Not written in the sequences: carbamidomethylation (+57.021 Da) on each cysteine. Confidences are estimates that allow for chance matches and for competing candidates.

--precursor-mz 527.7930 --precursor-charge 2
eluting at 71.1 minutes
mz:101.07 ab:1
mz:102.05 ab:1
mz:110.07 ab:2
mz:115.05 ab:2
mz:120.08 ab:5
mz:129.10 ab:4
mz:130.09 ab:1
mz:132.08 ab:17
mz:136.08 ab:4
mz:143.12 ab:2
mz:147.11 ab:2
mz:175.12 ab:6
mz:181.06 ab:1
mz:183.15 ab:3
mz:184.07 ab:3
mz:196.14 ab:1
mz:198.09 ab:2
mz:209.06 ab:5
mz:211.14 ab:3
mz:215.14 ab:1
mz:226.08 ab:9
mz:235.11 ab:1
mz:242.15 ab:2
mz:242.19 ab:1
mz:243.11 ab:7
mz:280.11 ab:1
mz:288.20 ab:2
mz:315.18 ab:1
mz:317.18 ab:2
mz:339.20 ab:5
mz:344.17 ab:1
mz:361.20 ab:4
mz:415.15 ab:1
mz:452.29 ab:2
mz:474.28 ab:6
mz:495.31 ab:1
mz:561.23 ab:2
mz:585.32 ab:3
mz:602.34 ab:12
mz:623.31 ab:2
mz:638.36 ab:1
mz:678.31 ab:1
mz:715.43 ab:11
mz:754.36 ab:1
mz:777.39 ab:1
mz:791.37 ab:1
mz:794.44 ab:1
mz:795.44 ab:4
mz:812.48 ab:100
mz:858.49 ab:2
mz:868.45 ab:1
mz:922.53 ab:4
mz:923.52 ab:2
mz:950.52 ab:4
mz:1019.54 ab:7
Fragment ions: y1 +R (175.12), y2 +W (361.20), y3 +L (474.28), y4 +Q (602.34), y5 +L (715.43), y6 +P (812.48), b2 +NQ (243.11), y2-NH3 (344.17), y4-NH3 (585.32), y6-NH3 (795.44), y7-NH3 (923.52), b2-NH3 (226.08), internal-PL-CO (183.15), internal-PL (211.14), internal-LQ (242.15), internal-QPL (339.20), internal-PLQL (452.29), immonium Q (101.07)
Rank 1: NQPLQLWR (firm, 99%)
Modified residues: none; Error: -0.5 ppm; Matched intensity: 66%; Bond coverage: 6 of 7; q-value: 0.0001; Measured neutral mass: 1053.571 Da; Residues the ladder does not order: N1-Q2

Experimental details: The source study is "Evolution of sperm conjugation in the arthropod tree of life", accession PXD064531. Proteolysis: trypsin. Instrument used: Orbitrap Fusion Lumos.